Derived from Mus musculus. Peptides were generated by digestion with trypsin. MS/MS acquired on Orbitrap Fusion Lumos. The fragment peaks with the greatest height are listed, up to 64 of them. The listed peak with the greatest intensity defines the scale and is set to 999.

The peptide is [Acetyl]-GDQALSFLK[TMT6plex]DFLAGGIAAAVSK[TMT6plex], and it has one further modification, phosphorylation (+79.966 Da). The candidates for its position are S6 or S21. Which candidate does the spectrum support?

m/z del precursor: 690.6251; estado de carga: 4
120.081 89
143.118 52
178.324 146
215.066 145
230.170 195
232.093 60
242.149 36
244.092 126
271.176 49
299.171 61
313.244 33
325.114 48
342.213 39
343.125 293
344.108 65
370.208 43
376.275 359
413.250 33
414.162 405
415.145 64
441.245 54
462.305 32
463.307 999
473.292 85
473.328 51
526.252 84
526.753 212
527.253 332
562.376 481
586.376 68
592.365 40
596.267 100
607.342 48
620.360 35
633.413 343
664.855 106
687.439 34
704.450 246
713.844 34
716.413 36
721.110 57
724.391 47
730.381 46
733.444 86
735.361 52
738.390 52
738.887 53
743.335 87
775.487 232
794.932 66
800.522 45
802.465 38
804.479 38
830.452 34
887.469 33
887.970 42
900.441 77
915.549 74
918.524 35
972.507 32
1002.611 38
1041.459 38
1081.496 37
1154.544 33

Looking at y2 at 463.307, y3 at 562.376 and y4 at 633.413, the match is with S6, not with S21. The location is S6: [Acetyl]-GDQALS[Phospho]FLK[TMT6plex]DFLAGGIAAAVSK[TMT6plex].

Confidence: confident
Peak assignments: 463.307 [y2]; 562.376 [y3]; 414.162 [b4]; 376.275 [y1]; 633.413 [y4]; 343.125 [b3]; 704.450 [y5]; 775.487 [y6]; 230.170 [intact tag]; 215.066 [b2]; 244.092 [int. DQ]; 664.855 [b10-H3PO4(2+)]; 596.267 [b6-H3PO4]; 120.081 [imm(F)]; 743.335 [b7-H3PO4]; 733.444 [int. FLK[TMT6plex]D]; 473.292 [int. K[TMT6plex]D]; 586.376 [int. LK[TMT6plex]D]; 794.932 [b12-H3PO4(2+)]; 299.171 [int. LAGG]; 738.887 [b11-H3PO4(2+)+i]; 738.390 [b11-H3PO4(2+)]; 325.114 [b3-H2O]; 607.342 [b9-H3PO4(2+)]; 887.970 [b15-H3PO4(2+)+i]; 1002.611 [y9]; 242.149 [int. LAG]; 620.360 [int. K[TMT6plex]DF]; 713.844 [b10(2+)]; 830.452 [b13-H3PO4(2+)]; 887.469 [b15-H3PO4(2+)]